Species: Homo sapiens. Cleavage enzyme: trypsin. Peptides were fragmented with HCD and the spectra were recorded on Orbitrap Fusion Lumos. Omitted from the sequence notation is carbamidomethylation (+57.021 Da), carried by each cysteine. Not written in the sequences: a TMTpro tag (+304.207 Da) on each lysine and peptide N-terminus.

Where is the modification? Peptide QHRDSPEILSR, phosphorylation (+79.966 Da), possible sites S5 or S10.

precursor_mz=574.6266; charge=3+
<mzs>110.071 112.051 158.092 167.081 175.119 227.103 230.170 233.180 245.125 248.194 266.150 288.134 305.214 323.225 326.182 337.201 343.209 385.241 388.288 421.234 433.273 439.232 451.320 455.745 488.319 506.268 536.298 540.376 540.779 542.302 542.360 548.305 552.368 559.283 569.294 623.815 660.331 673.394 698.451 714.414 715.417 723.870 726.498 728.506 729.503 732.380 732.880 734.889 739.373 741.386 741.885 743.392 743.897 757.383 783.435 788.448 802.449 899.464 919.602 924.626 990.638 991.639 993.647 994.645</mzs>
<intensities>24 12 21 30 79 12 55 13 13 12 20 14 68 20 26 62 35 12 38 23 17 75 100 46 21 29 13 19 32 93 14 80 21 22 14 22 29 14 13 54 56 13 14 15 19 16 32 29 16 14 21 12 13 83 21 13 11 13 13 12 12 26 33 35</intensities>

S5 is the site: QHRDS[Phospho]PEILSR. Ion(s) y4 at 488.319 and y6 at 714.414: match for S5, no match for S10.

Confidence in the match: near certain, 99%
Fragment ions:
110.07 imm. H
158.09 y1-NH3
175.12 y1
245.13 y2-NH3
305.21 cleaved tag
421.23 b4++
433.27 b1
455.75 b5-H3PO4++
488.32 y4
714.41 y6
783.44 y7-H3PO4